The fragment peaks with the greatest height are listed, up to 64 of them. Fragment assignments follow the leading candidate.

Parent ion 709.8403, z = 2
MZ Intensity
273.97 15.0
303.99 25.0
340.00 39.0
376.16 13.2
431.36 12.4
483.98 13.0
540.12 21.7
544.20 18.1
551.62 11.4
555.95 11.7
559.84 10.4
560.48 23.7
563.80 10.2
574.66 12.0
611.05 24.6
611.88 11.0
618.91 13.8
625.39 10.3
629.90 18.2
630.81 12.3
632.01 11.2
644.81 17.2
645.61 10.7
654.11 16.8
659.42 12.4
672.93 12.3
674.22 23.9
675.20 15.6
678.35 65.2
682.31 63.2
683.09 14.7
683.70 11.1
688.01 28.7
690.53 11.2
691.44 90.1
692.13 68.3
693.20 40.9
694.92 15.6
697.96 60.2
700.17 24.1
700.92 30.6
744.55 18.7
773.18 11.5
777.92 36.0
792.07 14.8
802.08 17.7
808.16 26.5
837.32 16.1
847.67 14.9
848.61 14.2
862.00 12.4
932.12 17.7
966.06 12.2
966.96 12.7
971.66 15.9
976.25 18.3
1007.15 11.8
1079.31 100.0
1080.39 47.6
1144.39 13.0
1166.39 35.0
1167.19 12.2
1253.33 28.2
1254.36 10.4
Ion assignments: 340.00 y3 | 611.05 b3 | 611.88 b3 iso1 | 700.92 p-18^2 | 808.16 y7 | 837.32 b5 | 1079.31 b7 | 1080.39 b7 iso1 | 1166.39 b8 | 1253.33 b9 | 1254.36 b9 iso1
Peptide: [TMT6plex]-AFYPEEISSM[Oxidation] 99%
Modified residues: a TMT 6/10/11-plex tag on the N-terminus and oxidation on M10
Calculated monoisotopic mass: 1417.6638 Da
Bonds covered: 5 of 9
Measured neutral mass: 1417.666 Da
Residues the ladder does not order: A1-Y3, P4-E5, E6-I7

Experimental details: The sample was obtained from Homo sapiens. Sample details: material: cells (streptavidin-enriched proximity-labeled proteins); genotype: doxycycline-inducible AT1R-APEX overexpression; extract: biotin-streptavidin enrichment; method: TMT multiplexed labeling, Orbitrap. The digesting enzyme was trypsin. Ions fragmented via CID. Fragment tolerance: 0.5 m/z.